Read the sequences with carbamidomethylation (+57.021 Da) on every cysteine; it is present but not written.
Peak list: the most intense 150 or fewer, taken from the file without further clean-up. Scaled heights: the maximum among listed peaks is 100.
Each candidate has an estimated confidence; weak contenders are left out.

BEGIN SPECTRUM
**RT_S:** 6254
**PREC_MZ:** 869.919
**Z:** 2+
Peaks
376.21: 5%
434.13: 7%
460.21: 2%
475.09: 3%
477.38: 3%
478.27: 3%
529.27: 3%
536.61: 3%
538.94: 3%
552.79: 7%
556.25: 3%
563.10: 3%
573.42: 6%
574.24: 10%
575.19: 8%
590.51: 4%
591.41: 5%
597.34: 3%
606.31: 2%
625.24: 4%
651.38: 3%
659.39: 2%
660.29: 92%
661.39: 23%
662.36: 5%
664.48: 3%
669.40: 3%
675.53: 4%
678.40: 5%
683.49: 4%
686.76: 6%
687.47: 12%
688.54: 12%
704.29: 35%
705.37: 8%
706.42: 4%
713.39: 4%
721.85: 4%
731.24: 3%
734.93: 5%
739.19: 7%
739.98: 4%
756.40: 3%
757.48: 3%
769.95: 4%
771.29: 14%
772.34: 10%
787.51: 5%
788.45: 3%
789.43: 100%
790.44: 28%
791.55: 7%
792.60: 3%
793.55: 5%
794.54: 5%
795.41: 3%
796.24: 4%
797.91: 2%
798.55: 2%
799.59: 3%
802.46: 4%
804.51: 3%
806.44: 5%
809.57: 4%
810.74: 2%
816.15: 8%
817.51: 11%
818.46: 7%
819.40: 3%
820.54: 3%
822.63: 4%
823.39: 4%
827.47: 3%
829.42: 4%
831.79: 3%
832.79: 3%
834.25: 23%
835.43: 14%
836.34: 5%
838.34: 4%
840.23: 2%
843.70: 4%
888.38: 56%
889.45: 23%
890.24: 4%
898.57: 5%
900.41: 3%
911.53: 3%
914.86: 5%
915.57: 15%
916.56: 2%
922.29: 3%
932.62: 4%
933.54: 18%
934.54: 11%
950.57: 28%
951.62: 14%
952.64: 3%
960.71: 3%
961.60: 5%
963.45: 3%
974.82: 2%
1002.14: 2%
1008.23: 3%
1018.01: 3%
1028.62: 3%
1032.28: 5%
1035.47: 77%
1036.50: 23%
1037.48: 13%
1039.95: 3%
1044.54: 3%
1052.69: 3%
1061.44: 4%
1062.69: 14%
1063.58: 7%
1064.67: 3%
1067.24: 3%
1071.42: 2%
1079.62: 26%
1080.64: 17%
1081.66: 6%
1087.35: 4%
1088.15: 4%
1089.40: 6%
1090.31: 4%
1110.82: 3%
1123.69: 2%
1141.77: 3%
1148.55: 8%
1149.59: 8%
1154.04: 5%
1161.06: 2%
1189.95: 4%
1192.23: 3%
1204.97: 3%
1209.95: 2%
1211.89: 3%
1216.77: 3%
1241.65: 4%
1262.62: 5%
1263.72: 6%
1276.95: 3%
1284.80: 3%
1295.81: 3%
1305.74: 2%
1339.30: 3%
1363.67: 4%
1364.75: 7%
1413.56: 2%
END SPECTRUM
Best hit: DFITNLFVEPEGSDR
Probability correct: 99%
Lower-ranked matches: -
Modifications: none | Elemental formula: C77H115N19O27 | Intensity explained: 55% | Species: Mesomycoplasma hyopneumoniae | Observed mass: 1737.823 Da | Termini: one end was not made by the enzyme | Order not shown by the fragments: D1-I3, P10-E11, G12-R15
Assigned peaks: y(4)+ (434.13) | y(6)+ (660.29) | y(7)+ (789.43) | y(8)+ (888.38) | y(9)+ (1035.47) | y(10)+ (1148.55) | y(11)+ (1262.62) | y(12)+ (1363.67) | b(3)+ (376.21) | b(4)+ (477.38) | b(5)+ (591.41) | b(6)+ (704.29) | b(8)+ (950.57) | b(9)+ (1079.62) | b(11)+ (1305.74) | y(7)-H2O+ (771.29) | b(5)-NH3+ (574.24) | b(6)-NH3+ (687.47) | b(8)-NH3+ (933.54) | y(6)+ iso1 (661.39) | b(6)+ iso1 (705.37) | y(7)+ iso1 (790.44) | y(8)+ iso1 (889.45) | b(8)-NH3+ iso1 (934.54) | b(8)+ iso1 (951.62) | y(9)+ iso1 (1036.50) | b(9)+ iso1 (1080.64) | y(10)+ iso1 (1149.59)

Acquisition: The study covers Mesomycoplasma hyopneumoniae 232 and Mycoplasma feriruminatoris. The sample was digested using trypsin. Acquired on LTQ Orbitrap Velos with CID. Fragment tolerance: 0.5 m/z.